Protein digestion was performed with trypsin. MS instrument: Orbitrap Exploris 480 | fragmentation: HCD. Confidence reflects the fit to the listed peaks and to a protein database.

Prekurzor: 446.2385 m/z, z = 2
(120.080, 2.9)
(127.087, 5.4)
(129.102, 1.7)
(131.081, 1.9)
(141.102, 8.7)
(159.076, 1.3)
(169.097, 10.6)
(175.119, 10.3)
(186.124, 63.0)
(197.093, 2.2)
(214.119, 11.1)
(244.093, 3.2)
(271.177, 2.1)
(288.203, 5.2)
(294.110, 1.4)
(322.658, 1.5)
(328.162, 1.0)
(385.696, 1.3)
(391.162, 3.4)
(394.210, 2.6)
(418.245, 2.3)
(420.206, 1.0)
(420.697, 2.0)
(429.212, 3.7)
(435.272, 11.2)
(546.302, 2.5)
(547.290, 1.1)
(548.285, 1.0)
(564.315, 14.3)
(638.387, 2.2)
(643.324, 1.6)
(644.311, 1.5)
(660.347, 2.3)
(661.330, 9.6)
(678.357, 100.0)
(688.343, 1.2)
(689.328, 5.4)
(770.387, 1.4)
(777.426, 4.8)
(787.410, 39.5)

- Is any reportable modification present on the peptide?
  None.

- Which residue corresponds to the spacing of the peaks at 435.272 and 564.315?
  Between the peaks lies a gap of 129.043, matching glutamate (E), for which the residue mass is 129.043.

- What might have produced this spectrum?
  1. NVNEFLR (high, 99%)

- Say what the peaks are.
  175.119 y1 | 288.203 y2 | 435.272 y3 | 564.315 y4 | 678.357 y5 | 777.426 y6 | 214.119 b2 | 328.162 b3 | 271.177 y2-NH3 | 418.245 y3-NH3 | 546.302 y4-H2O | 547.290 y4-NH3 | 660.347 y5-H2O | 661.330 y5-NH3 | 197.093 b2-NH3 | 186.124 a2 | 244.093 int(NE) | 391.162 int(NEF) | 120.080 imm. F

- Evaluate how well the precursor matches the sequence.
  By calculation the m/z is 446.2378, which means an error of +1.6 ppm.

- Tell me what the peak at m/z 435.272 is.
  The ion y3 accounts for m/z 435.272: the last 3 residues (FLR), charge 1+.

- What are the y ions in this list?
  y1, y2, y3, y4, y5 and y6.

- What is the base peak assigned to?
  The identity of the m/z 678.357 peak is y5: the last 5 residues (NEFLR), charge 1+.